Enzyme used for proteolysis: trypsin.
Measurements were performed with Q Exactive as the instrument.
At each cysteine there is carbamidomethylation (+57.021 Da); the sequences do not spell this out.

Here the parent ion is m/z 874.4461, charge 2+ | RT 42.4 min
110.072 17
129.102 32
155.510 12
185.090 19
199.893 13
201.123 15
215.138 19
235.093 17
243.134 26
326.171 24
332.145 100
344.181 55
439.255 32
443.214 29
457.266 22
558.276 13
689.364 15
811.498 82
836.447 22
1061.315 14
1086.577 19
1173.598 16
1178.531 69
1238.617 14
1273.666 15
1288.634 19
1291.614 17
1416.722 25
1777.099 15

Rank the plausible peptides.
1. IETLIHELHSDKPSE [almost certain]

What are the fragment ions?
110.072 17 imm(H)
129.102 32 n/a
155.510 12 n/a
185.090 19 PS internal
199.893 13 n/a
201.123 15 n/a
215.138 19 a2+
235.093 17 y2+
243.134 26 b2+
326.171 24 b3-H2O+
332.145 100 y3+
344.181 55 b3+
439.255 32 b4-H2O+
443.214 29 y4-NH3+
457.266 22 b4+
558.276 13 n/a
689.364 15 n/a
811.498 82 n/a
836.447 22 b7+
1061.315 14 n/a
1086.577 19 b9+
1173.598 16 b10+
1178.531 69 y10+
1238.617 14 n/a
1273.666 15 n/a
1288.634 19 b11+
1291.614 17 y11+
1416.722 25 b12+
1777.099 15 n/a

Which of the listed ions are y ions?
y2, y3, y10 and y11.

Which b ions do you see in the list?
b2, b3, b4, b7, b9, b10, b11 and b12.